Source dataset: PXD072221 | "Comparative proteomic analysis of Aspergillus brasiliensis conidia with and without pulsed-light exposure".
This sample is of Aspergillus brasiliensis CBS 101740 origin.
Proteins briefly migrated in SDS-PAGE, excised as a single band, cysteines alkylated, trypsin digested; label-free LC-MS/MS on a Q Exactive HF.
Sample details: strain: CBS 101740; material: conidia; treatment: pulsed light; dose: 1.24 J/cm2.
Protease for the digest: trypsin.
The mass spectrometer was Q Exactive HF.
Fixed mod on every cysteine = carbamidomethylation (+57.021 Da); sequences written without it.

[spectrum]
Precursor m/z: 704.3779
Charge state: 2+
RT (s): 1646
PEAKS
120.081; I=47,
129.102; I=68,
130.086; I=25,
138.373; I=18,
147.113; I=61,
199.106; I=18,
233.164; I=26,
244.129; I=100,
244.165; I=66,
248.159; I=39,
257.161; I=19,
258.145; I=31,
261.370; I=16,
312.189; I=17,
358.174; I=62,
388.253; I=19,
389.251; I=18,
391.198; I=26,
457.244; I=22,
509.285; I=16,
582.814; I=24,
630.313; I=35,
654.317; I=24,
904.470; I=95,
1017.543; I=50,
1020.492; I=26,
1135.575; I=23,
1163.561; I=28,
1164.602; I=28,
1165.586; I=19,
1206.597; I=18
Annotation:
b3	244.129
y8	904.470
y1-H2O	129.102
y1	147.113
y9	1017.543
immonium F	120.081
b7-H2O	630.313
y2-NH3	258.145
b4	391.198
b10	1020.492
y1-NH3	130.086
y10++	582.814
y2-H2O	257.161
y3	388.253
y9++	509.285
Proposed peptides:
  SGVFLGSKDEIQK (0.90)
Modifications: none | Chemical formula: C62H102N16O21 | Theoretical neutral mass: 1406.7405 Da | Intensity explained: 59% | Organism: Aspergillus brasiliensis | Neutral mass: 1406.741 Da | Order not fixed by the main ion series: S1-V3, G6-E10, I11-Q12